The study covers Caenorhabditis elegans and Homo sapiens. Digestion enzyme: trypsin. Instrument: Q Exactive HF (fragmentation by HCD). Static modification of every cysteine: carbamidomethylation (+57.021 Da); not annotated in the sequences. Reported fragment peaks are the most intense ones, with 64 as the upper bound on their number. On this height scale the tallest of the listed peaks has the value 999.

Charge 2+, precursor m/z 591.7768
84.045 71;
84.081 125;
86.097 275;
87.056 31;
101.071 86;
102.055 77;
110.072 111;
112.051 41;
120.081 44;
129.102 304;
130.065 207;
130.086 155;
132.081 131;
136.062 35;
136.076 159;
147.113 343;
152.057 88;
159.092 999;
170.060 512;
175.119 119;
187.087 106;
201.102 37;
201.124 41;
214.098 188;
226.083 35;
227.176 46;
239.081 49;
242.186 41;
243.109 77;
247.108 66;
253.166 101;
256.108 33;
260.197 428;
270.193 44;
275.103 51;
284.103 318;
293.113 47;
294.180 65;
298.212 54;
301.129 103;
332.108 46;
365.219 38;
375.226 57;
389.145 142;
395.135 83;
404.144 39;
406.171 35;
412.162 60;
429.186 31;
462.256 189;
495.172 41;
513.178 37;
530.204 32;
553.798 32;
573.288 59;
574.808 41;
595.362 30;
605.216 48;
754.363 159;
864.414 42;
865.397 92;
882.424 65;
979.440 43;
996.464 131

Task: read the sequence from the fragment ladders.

The 2+ precursor at m/z 591.7768 corresponds to a neutral mass of 1181.539 Da.

y series, reading in from the C-terminus, initial value water plus a proton (19.018):
y1 147.113: +128.095 = K
y2 260.197: +113.084 = L/I
y3 375.226: +115.029 = D
y4 462.256: +87.030 = S
y6 754.363: +292.107 = a gap, perhaps E + Y
y7 882.424: +128.061 = Q
y8 996.464: +114.040 = N
What is left from the last y ion to MH+: 186.08 = W

Beginning at a proton (1.007), read the b ions from the N-terminus:
b2 301.129: +300.122 = a gap, perhaps H + Y, or N + W
b3 429.186: +128.057 = Q

That gives WNQ[gap 292.107]SDLK; these steps do not settle the rest. Mass does not tell L from I, so L stands for either.

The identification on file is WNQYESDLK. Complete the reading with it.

292.107 = YE (calculated 292.106)
Whole peptide: calculated 1181.535 Da, measured 1181.539.

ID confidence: high
Peak assignments: y1 (147.11); y2 (260.20); y3 (375.23); y4 (462.26); y6 (754.36); y7 (882.42); y8 (996.46); b2 (301.13); b3 (429.19); y1-H2O (129.10); y1-NH3 (130.09); y2-H2O (242.19); y5-H2O (573.29); y7-H2O (864.41); y7-NH3 (865.40); y8-NH3 (979.44); b2-NH3 (284.10); b3-NH3 (412.16); int(NQ) (243.11); int(YE-H2O) (275.10); int(YE) (293.11); int(ESD) (332.11); int(NQY) (406.17); int(YESD) (495.17); imm(E-H2O) (84.05); imm(K-NH3) (84.08); imm(L/I) (86.10); imm(N) (87.06); imm(Q) (101.07); imm(E) (102.06); imm(Y) (136.08); imm(W) (159.09)